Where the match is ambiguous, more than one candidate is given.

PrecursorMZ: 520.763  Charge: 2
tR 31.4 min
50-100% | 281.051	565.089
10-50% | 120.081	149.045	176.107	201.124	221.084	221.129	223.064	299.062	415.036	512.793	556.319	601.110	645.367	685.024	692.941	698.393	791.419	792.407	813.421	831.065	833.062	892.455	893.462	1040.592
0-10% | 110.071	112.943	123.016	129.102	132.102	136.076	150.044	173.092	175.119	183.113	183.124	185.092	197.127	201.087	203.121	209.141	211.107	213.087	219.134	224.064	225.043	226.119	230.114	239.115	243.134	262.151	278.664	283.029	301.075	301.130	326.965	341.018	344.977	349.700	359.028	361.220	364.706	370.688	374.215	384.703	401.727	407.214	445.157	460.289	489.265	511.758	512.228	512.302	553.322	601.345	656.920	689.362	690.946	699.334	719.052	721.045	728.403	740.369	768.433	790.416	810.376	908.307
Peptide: FTM(ox)GQVVSR
Est. probability: 99%
PTMs: oxidation on M3
Elemental formula: C44H73N13O14S
Calculated monoisotopic mass: 1039.5121 Da
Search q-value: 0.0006
Taxon: Homo sapiens
Stretches of unproven order: F1-T2, G4-Q5
Ion assignments: 120.081 imm. F; 175.119 y1; 221.129 a2; 262.151 y2; 361.220 y3; 460.289 y4; 511.758 prec-H2O++; 645.367 y6; 728.403 y7-CH4SO; 792.407 y7

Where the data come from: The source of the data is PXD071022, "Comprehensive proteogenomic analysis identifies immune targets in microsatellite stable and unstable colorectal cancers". Taxonomy: Homo sapiens. Recorded for this sample: material: primary tumor tissue (colon); clinical group: colorectal adenocarcinoma; extract: HLA class I peptides (W6/32 immunoprecipitation). Note that the peptides were measured with no protease digestion. Data acquired on Orbitrap Ascend.